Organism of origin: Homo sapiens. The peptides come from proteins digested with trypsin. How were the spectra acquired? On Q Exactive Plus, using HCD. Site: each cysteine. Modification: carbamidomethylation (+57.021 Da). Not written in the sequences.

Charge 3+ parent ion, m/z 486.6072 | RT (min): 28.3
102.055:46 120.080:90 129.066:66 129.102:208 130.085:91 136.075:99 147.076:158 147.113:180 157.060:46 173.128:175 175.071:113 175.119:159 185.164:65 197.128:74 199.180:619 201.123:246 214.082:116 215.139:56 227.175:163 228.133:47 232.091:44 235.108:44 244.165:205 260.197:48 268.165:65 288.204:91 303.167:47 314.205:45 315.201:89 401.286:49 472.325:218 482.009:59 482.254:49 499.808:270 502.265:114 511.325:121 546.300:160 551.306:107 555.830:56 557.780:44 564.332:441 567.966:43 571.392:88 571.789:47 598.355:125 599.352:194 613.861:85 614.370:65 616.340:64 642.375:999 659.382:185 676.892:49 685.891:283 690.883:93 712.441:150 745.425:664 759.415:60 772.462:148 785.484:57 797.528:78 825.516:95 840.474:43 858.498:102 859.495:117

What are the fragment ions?
m/z 175.119: y1 +R
m/z 288.204: y2 +I
m/z 401.286: y3 +L
m/z 472.325: y4 +A
m/z 571.392: y5 +V
m/z 785.484: y7 +DV
m/z 499.808: y9²⁺ +GR
m/z 564.332: y10²⁺ +E
m/z 613.861: y11²⁺ +V
m/z 642.375: y12²⁺ +G
m/z 685.891: y13²⁺ +S
m/z 175.071: b2 +SS
m/z 232.091: b3 +G
m/z 676.892: y13-H2O²⁺
m/z 157.060: b2-H2O
m/z 214.082: b3-H2O
m/z 147.076: a2
m/z 102.055: imm E

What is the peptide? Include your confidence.
SSGVEGRDVVALIR 99%

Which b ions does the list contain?
b2 and b3.